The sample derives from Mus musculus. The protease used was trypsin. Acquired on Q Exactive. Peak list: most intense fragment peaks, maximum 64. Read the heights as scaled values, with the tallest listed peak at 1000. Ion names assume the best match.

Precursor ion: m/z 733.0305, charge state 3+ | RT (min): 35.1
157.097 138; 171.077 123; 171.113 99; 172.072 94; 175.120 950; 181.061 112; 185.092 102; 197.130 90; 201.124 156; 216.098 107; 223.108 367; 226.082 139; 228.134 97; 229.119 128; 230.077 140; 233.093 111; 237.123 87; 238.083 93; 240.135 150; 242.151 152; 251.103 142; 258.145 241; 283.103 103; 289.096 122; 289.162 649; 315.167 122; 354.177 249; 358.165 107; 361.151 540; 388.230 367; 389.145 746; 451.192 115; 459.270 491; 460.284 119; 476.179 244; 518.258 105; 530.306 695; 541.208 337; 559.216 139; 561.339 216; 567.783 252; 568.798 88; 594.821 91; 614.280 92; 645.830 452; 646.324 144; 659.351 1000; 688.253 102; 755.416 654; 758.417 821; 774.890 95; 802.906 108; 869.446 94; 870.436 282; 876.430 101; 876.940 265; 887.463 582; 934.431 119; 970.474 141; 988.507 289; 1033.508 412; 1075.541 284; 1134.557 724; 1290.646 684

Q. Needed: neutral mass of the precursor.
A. With 1.00728 as the proton mass, (m/z − 1.00728) × 3 = 2196.070 Da.

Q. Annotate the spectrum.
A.
  175.12 y1 +R
  289.16 y2 +N
  388.23 y3 +V
  459.27 y4 +A
  530.31 y5 +A
  659.35 y6 +E
  758.42 y7 +V
  887.46 y8 +E
  988.51 y9 +T
  1075.54 y10 +S
  1033.51 y18^2+
  233.09 b2 +MT
  869.45 y8-18
  870.44 y8-17
  171.11 AV internal
  201.12 EV-28 internal
  216.10 SQ internal
  223.11 YS-28 internal
  229.12 EV internal
  242.15 QI internal
  251.10 YS internal
  358.17 EVE internal

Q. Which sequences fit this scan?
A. MTSQIRQNYSTEVEAAVNR, almost certain, 99%

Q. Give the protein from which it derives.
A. Ferritin light chain 1 (Ftl1, P29391), residues 1 to 19 (not unique: other genes encoding it, 7).

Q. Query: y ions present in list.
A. y1, y2, y3, y4, y5, y6, y7, y8, y9, y10 and y18.